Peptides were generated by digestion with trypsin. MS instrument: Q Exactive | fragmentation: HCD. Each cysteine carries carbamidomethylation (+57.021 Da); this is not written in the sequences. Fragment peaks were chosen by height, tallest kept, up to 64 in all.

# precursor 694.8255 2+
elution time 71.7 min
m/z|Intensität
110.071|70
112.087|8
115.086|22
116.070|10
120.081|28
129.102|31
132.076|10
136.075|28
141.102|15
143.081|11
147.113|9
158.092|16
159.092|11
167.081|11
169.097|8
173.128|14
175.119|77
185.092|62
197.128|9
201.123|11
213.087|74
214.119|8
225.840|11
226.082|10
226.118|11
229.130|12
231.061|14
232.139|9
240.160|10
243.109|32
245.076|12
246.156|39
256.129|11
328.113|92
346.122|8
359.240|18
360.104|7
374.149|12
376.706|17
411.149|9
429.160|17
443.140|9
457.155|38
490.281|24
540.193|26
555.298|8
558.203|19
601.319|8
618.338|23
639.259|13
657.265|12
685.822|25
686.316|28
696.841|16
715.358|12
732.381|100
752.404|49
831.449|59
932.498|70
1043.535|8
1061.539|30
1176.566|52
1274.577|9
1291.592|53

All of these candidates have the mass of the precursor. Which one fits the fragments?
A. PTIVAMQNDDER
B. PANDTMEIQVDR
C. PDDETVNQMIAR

C - PDDETVNQMIAR. Series b and y, matched ions: 2 for A, 3 for B and 16 for C.

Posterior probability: 99%
What each peak is:
175.119: y1
246.156: y2
359.240: y3
490.281: y4
618.338: y5
732.381: y6
831.449: y7
932.498: y8
1061.539: y9
1176.566: y10
1291.592: y11
213.087: b2
328.113: b3
457.155: b4
558.203: b5
657.265: b6
158.092: y1-NH3
229.130: y2-NH3
715.358: y6-NH3
1043.535: y9-H2O
1274.577: y11-NH3
540.193: b5-H2O
639.259: b6-H2O
185.092: a2
429.160: a4
685.822: p-H2O^2
686.316: p-NH3^2
173.128: int. TV-CO
201.123: int. TV
214.119: int. VN
231.061: int. DD
243.109: int. NQ
245.076: int. DE
346.122: int. DET
360.104: int. DDE
374.149: int. NQM
112.087: imm R-NH3